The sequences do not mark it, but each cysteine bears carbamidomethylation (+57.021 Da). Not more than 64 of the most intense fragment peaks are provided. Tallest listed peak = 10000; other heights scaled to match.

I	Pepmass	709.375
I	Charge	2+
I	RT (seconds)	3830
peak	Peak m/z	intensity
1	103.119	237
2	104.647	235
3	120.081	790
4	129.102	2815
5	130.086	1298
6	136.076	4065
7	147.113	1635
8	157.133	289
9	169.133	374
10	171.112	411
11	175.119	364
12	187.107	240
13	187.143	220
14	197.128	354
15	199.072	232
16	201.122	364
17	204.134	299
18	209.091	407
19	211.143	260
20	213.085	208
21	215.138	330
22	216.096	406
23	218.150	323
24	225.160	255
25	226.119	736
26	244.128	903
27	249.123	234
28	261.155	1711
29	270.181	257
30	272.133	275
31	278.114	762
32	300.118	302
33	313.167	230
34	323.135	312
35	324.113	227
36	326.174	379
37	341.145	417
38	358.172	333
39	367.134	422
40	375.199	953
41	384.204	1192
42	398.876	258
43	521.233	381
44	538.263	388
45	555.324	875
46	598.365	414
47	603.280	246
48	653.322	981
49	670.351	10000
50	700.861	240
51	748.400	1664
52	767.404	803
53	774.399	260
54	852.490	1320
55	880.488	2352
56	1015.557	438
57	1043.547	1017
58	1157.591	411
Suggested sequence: RDVLADPLYNNK [99%]
Mods: none | Elemental formula: C62H100N18O20 | Monoisotopic mass: 1416.7361 Da | Intensity explained: 77% | Backbone bonds with an ion: 8 of 11 | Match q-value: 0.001
Interpreted peaks: 129.102 [y1-H2O]; 130.086 [y1-NH3]; 136.076 [Imm-Y]; 147.113 [y1]; 211.143 [int. PL]; 213.085 [int. DP]; 244.128 [y2-NH3]; 261.155 [y2]; 272.133 [b2]; 278.114 [int. YN]; 358.172 [y3-NH3]; 375.199 [y3]; 384.204 [b7^2]; 521.233 [y4-NH3]; 538.263 [y4]; 555.324 [b5]; 653.322 [b6-NH3]; 670.351 [b6]; 700.861 [p-NH3^2]; 748.400 [y6]; 767.404 [b7]; 852.490 [a8]; 880.488 [b8]; 1015.557 [a9]; 1043.547 [b9]; 1157.591 [b10]

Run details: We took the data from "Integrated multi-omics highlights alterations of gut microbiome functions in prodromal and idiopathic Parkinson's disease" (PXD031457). Experimental condition: organism: human gut metagenome; material: feces; clinical group: idiopathic REM sleep behaviour disorder. The proteins were cleaved with trypsin. The mass spectrometer was Q Exactive HF.